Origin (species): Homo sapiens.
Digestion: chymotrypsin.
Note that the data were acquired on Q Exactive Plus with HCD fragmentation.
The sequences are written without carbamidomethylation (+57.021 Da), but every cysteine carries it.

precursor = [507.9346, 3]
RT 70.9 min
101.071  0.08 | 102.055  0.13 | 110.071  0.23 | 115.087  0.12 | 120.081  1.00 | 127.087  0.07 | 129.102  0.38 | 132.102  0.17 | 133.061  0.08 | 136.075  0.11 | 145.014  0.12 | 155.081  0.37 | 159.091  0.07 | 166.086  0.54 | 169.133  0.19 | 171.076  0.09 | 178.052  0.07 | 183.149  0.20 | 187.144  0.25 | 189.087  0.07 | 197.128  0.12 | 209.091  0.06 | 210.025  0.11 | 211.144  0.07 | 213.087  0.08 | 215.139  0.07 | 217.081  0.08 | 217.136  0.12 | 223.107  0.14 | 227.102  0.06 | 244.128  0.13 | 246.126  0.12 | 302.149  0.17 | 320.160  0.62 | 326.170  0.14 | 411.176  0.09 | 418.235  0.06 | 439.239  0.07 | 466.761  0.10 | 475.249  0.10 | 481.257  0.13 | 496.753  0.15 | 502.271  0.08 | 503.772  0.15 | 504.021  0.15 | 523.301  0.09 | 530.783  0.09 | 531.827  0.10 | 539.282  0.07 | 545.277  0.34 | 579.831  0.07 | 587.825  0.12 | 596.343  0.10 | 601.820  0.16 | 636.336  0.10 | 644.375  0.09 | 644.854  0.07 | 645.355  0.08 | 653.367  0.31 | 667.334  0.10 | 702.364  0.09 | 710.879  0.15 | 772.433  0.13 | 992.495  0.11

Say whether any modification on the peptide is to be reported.
None.

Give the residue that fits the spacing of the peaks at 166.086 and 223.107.
Spacing 57.021 -> glycine (G), residue mass 57.021.

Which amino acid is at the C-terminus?
F = phenylalanine.

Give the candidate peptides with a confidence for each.
- CLHKQPVEPLPGF (99%)

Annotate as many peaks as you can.
Imm-Q 101.071 | Imm-E 102.055 | Imm-H 110.071 | Imm-F 120.081 | y1 166.086 | y2 223.107 | a2 246.126 | y3-H2O 302.149 | y3 320.160 | PVE internal 326.170 | b3 411.176 | b8^2 496.753 | b9^2 545.277 | b10^2 601.820 | b5 667.334 | b8 992.495

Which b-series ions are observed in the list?
b3, b5, b8, b9 and b10.

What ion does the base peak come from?
The annotation at m/z 120.081 is Imm-F, which stands for the immonium ion of phenylalanine.

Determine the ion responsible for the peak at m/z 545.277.
That's b9^2 at m/z 545.277, in other words the first 9 residues (CLHKQPVEP), charge 2+.